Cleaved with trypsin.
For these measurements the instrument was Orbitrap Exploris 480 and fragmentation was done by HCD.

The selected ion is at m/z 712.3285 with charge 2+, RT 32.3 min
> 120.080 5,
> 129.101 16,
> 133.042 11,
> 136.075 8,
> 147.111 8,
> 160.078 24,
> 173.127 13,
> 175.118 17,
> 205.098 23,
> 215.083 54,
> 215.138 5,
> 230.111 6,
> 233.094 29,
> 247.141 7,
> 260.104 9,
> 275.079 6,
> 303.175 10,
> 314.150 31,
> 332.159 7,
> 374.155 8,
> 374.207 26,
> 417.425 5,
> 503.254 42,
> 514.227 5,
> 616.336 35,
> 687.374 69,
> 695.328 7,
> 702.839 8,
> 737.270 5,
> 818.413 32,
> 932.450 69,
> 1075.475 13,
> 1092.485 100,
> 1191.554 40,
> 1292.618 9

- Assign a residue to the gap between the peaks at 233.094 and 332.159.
  The step is 99.065; valine (V) has residue mass 99.068 and matches it.

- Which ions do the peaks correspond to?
  - 175.118: y1 +R
- 303.175: y3 +GA
- 503.254: y5 +EA
- 616.336: y6 +I
- 687.374: y7 +A
- 818.413: y8 +M
- 932.450: y9 +N
- 1092.485: y10 +C[+57.0215]
- 1191.554: y11 +V
- 233.094: b2 +MT
- 332.159: b3 +V
- 737.270: b6 +C[+57.0215]NM
- 215.083: b2-H2O
- 314.150: b3-H2O
- 205.098: a2
- 260.104: int VC[+57.0215]
- 275.079: int C[+57.0215]N
- 133.042: Imm-C(cam)

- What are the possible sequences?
  - MTVC[+57.0215]NMAIEAGAR [0.99]

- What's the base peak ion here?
  The peak at m/z 1092.485 is y10: the last 10 residues (CNMAIEAGAR), charge 1+.

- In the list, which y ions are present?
  y1, y3, y5, y6, y7, y8, y9, y10 and y11.